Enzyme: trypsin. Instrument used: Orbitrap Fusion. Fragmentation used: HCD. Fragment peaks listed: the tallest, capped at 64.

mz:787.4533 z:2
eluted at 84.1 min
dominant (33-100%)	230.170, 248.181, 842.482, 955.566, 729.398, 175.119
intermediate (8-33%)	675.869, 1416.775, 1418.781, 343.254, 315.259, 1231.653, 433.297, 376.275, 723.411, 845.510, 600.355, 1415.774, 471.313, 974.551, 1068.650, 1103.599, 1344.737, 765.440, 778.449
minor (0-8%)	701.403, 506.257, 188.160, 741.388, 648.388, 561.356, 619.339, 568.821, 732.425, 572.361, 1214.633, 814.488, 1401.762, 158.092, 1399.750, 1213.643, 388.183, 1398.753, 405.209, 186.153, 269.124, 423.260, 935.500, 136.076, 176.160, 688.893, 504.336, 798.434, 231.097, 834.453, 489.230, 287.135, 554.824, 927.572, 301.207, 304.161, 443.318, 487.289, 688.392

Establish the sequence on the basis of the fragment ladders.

The precursor, m/z 787.4533 with charge state 2+, has neutral mass 1572.892 Da.

y ions, from the C-terminus, starting at water plus a proton (19.018):
y1 175.119: +156.101 = R
y2 304.161: +129.042 = E
y3 405.209: +101.048 = T
y4 506.257: +101.048 = T
y5 619.339: +113.082 = L/I
y6 732.425: +113.086 = L/I
y7 845.510: +113.085 = L/I
y8 974.551: +129.041 = E
y9 1103.599: +129.048 = E
y10 1231.653: +128.054 = Q
Step from the final y ion to the whole peptide (MH+): 342.25 = L/I with the terminal +229.16

Starting from a proton (1.007), the b series reads from the N-terminus:
b1 343.254: +342.247 = L/I with the terminal +229.16
b2 471.313: +128.059 = Q
b3 600.355: +129.042 = E
b4 729.398: +129.043 = E
b5 842.482: +113.084 = L/I
b6 955.566: +113.084 = L/I
b7 1068.650: +113.084 = L/I

Answer: the peptide is [TMT6plex]-LQEELLLTTER, with calculated mass 1572.893 Da. Telling L from I takes more than these masses.

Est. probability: 0.99
Fragment matches: intact tag 230.170 | b(5) 842.482 | b(6) 955.566 | b(4) 729.398 | y(1) 175.119 | b(1) 343.254 | a(1) 315.259 | y(10) 1231.653 | y(7) 845.510 | b(3) 600.355 | b(2) 471.313 | y(8) 974.551 | b(7) 1068.650 | y(9) 1103.599 | parent-H2O++ 778.449 | a(4) 701.403 | y(4) 506.257 | y(5) 619.339 | y(6) 732.425 | a(3) 572.361 | y(10)-NH3 1214.633 | a(5) 814.488 | y(1)-NH3 158.092 | y(10)-H2O 1213.643 | y(3)-NH3 388.183 | y(3) 405.209 | y(7)++ 423.260 | int. TE 231.097 | y(4)-NH3 489.230 | y(2)-NH3 287.135 | a(6) 927.572 | y(2) 304.161 | a(2) 443.318